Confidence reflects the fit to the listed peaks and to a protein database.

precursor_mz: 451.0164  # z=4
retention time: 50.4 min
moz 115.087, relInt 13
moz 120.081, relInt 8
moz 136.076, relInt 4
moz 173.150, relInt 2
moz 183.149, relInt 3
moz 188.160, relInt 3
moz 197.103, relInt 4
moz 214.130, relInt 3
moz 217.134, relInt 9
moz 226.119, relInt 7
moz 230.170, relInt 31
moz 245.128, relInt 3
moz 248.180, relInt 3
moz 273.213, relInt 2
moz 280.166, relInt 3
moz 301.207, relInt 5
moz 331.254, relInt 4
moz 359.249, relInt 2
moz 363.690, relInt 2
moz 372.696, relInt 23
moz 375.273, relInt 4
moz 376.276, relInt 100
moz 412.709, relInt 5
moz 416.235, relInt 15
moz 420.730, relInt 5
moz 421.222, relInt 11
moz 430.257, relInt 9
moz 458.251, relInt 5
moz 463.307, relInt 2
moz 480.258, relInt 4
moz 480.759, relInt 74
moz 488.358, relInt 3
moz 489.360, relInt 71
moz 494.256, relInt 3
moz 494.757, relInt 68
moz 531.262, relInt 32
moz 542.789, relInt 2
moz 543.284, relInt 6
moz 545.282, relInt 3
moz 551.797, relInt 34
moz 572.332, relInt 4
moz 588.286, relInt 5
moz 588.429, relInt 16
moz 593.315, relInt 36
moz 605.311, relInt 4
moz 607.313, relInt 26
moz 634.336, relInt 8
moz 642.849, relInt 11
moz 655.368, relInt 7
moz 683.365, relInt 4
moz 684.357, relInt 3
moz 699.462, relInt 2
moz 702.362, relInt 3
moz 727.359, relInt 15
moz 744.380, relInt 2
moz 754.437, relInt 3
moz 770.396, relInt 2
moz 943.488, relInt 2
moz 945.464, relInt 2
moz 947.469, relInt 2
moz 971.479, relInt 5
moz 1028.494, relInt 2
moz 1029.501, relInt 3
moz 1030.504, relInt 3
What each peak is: 376.28 [y1], 489.36 [y2], 588.43 [y3], 301.21 [b1], 416.24 [b2], 531.26 [b3], 588.29 [b4], 744.38 [b5], 372.70 [b5 2+], 421.22 [b6 2+], 494.76 [b7 2+], 543.28 [b8 2+], 607.31 [b9 2+], 359.25 [y1-NH3], 699.46 [y4-NH3], 727.36 [b5-NH3], 363.69 [b5-H2O 2+], 412.71 [b6-NH3 2+], 971.48 [b7-NH3], 273.21 [a1], 214.13 [internal GR], 217.13 [internal PF-CO], 226.12 [internal PQ], 245.13 [internal PF], 458.25 [internal GRPF], 120.08 [imm. F], 230.17 [whole tag]
Match: [TMT6plex]-ADDGRPFPQVIK[TMT6plex] (confidence 99%)
Precursor error: +3.6 ppm; Intensity explained: 63%; Cleavages seen: 11 of 11; Neutral mass: 1800.036 Da; Order not shown by the fragments: none

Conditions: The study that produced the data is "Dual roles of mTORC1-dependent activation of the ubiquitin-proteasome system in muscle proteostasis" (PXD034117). Sample organism: Mus musculus. Recorded for this sample: material: skeletal muscle. The digest was prepared with trypsin. Analysis was carried out on Q Exactive HF.